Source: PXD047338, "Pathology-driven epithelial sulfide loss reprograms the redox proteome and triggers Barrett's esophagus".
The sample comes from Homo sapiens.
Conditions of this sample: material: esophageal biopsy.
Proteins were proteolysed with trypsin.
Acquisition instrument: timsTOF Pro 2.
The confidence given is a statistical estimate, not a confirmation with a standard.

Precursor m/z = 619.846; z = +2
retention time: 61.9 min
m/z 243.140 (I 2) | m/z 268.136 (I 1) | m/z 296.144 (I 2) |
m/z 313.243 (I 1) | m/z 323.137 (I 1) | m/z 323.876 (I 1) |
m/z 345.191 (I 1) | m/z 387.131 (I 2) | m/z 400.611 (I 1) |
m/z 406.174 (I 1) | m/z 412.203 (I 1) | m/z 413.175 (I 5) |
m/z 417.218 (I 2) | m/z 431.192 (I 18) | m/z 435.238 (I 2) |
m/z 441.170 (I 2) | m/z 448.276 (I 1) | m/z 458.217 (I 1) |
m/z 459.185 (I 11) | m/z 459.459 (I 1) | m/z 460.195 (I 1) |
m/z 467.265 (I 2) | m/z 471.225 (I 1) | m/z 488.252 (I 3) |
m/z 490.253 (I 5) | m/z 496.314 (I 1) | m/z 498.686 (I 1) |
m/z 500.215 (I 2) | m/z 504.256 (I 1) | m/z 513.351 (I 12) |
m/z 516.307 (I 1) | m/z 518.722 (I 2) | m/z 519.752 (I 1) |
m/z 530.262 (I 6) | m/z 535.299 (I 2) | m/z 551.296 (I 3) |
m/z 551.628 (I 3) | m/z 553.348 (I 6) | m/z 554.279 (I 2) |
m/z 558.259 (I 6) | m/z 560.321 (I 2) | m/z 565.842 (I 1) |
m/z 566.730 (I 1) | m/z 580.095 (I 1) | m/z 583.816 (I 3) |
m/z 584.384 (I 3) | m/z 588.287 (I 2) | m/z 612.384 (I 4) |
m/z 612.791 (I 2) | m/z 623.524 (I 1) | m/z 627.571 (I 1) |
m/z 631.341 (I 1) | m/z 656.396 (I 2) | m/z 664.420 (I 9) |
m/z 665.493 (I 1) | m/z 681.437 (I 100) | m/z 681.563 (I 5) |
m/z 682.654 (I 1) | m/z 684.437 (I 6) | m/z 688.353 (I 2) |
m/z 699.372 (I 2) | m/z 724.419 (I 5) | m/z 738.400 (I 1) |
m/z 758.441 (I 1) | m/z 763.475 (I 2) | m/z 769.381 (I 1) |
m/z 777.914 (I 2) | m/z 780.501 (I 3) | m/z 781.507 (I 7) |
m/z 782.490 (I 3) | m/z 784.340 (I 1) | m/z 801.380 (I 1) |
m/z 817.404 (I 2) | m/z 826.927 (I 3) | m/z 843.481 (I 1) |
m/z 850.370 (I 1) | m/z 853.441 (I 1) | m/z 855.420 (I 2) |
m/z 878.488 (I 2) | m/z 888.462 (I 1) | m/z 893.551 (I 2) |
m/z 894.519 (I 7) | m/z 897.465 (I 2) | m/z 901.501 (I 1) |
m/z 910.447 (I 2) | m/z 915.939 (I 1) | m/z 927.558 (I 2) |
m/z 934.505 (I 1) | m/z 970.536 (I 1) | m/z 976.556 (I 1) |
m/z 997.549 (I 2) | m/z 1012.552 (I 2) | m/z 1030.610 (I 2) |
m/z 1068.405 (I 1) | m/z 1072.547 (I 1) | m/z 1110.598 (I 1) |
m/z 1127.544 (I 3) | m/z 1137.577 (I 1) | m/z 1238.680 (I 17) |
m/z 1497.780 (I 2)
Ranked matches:
* (-17.03)-QPSYVPAPLRK (0.99)
PTMs: cyclisation to pyroglutamate on the N-terminus
Chemical formula: C58H91N15O15
Matched intensity: 53%
Cleavages seen: 5 of 10
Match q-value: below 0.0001
Assigned peaks:
mz,ion
681.437,y6
431.192,a4
1238.680,p
513.351,y4
459.185,b4
664.420,y6-NH3
530.262,a5
558.259,b5
584.384,y5
780.501,y7
441.170,b4-H2O
1030.610,y9
763.475,y7-NH3
496.314,y4-NH3